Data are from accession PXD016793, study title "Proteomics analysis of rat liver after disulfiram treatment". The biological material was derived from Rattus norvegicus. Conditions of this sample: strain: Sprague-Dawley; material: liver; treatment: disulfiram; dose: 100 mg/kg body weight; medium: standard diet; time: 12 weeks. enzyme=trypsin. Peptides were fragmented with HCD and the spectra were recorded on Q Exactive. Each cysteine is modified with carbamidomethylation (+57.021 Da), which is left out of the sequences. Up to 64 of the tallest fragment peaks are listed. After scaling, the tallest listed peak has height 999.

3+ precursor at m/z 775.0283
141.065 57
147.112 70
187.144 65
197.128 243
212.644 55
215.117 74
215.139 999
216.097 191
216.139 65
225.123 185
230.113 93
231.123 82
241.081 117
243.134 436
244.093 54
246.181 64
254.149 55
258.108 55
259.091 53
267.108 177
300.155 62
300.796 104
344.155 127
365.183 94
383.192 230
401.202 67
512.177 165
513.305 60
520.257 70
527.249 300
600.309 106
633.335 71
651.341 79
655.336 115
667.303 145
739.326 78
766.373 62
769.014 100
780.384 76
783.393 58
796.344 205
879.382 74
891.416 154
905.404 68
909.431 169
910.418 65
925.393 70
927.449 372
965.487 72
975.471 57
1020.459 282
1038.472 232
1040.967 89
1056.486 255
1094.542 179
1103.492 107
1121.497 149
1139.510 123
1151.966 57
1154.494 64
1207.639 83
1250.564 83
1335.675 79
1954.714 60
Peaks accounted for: 527.249 (y4); 655.336 (y5); 783.393 (y6); 927.449 (y8); 1056.486 (y9); 905.404 (y15++); 1040.967 (y18++); 243.134 (b2); 300.155 (b3); 401.202 (b4); 651.341 (b6); 780.384 (b7); 909.431 (b8); 1038.472 (b9); 1139.510 (b10); 766.373 (y6-NH3); 910.418 (y8-NH3); 225.123 (b2-H2O); 383.192 (b4-H2O); 633.335 (b6-H2O); 891.416 (b8-H2O); 1020.459 (b9-H2O); 1121.497 (b10-H2O); 1250.564 (b11-NH3); 215.139 (a2); 769.014 (prec-H2O+++); 216.097 (internal SQ); 230.113 (internal TQ); 241.081 (internal EE-H2O); 258.108 (internal QE); 259.091 (internal EE); 267.108 (internal HE)
Putative IDs:
- ELGTLHEEETQEGSQKHEEL | 99%
Formula: C96H151N27O40
Calculated mass: 2322.0612 Da
Error: +0.8 ppm
Intensity explained: 65%